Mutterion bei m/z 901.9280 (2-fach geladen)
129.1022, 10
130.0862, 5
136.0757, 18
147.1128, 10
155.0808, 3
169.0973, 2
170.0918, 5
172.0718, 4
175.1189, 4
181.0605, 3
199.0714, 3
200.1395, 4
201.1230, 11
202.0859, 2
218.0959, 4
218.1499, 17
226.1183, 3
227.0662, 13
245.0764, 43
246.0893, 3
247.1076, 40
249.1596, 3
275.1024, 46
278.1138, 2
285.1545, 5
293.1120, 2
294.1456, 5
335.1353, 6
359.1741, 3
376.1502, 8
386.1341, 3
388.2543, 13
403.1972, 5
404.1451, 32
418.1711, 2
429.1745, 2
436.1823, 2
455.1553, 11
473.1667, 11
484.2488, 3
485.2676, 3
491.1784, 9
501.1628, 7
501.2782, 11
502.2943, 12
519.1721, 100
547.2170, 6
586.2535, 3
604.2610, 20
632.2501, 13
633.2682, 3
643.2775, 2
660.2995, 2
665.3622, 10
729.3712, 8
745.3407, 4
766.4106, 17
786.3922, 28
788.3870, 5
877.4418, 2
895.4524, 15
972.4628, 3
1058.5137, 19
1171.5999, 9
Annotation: 129.1022 is y1-H2O, 130.0862 is y1-NH3, 136.0757 is imm. Y, 147.1128 is y1, 172.0718 is internal-NG, 200.1395 is y2-H2O, 201.1230 is y2-NH3, 218.1499 is y2, 227.0662 is internal-ED-H2O, 245.0764 is internal-ED, 247.1076 is a2, 275.1024 is b2, 278.1138 is internal-YN, 285.1545 is internal-NGI, 293.1120 is internal-YE, 335.1353 is internal-YNG, 376.1502 is a3, 386.1341 is b3-H2O, 388.2543 is y4, 404.1451 is b3, 436.1823 is internal-TYNG, 485.2676 is y5-NH3, 491.1784 is a4, 501.1628 is b4-H2O, 502.2943 is y5, 519.1721 is b4, 604.2610 is a5, 632.2501 is b5, 665.3622 is y6, 745.3407 is b6, 766.4106 is y7, 877.4418 is y8-H2O, 895.4524 is y8, 1058.5137 is y9, 1171.5999 is y10
Proposed peptide: [-17.0265]-QYEDILYETYNGIAK [firm]
Modified residues: cyclisation to pyroglutamate on the N-terminus | Chemical formula: C83H119N17O28 | Precursor error: +0.2 ppm | Intensity explained: 78% | Bonds covered: 12 of 14 | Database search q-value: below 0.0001 | Source protein: 1,4-dihydroxy-2-naphthoyl-CoA synthase (menB, A0A0B6AH84) | Organism: Priestia megaterium | Residues whose order the peaks leave open: Q1-Y2, G12-I13

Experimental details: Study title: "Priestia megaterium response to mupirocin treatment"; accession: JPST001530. The sample comes from Priestia megaterium NBRC 15308 = ATCC 14581. Sample conditions: strain: NBRC 15308 (ATCC 14581). The protease used was trypsin. The spectra were recorded on Q Exactive.